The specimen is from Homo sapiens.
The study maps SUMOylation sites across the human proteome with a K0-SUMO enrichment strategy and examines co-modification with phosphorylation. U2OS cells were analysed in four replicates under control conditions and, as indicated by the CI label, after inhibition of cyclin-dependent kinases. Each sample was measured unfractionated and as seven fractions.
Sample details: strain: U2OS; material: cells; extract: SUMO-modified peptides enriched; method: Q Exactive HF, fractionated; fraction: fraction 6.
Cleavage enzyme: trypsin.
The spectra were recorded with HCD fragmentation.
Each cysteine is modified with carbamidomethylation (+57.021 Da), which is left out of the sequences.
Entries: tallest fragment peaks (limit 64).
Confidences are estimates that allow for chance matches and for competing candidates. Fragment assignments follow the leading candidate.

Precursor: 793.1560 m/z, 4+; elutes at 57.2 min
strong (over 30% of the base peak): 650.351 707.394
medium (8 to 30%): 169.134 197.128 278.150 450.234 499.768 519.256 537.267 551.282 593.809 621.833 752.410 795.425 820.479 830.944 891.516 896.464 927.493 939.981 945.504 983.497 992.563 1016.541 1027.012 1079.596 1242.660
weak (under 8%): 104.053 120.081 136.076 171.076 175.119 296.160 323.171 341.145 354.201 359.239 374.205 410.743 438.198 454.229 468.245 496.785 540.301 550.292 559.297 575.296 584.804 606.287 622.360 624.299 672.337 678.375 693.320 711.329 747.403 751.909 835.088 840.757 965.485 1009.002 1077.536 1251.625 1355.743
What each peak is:
M immonium 104.053
F immonium 120.081
Y immonium 136.076
a2 169.134
y1 175.119
b2 197.128
int(PPT-H2O) 278.150
int(PPT) 296.160
int(PPQ) 323.171
int(PQD) 341.145
y6²⁺ 354.201
y3 359.239
y7²⁺ 410.743
int(PPQD) 438.198
int(PQDL) 454.229
int(PPTAT) 468.245
y9²⁺ 496.785
b5-H2O 519.256
b5 537.267
y10²⁺ 540.301
int(PPQDL) 551.282
y11²⁺ 621.833
a6 622.360
b6 650.351
y12²⁺ 678.375
y6 707.394
b7 747.403
y13²⁺ 751.909
y13²⁺ isotope 752.410
y14²⁺ 795.425
y7 820.479
y15²⁺ 830.944
y24³⁺ 840.757
y8 891.516
y16²⁺ 896.464
b9-H2O 927.493
y17²⁺ 939.981
b9 945.504
y18²⁺ 983.497
y9 992.563
b10 1016.541
y19²⁺ 1027.012
y20²⁺ 1077.536
y10 1079.596
y11 1242.660
y24-H2O²⁺ 1251.625
y12 1355.743
Rank 1: VPPQDLPPTATSSSMASFLYSTALPNHAIR, probability 0.98
Backbone bonds with an ion: 22 of 29 | Neutral mass: 3168.595 Da | Order not shown by the fragments: V1-P2, P3-D5, P8-T9, P25-H27, A28-I29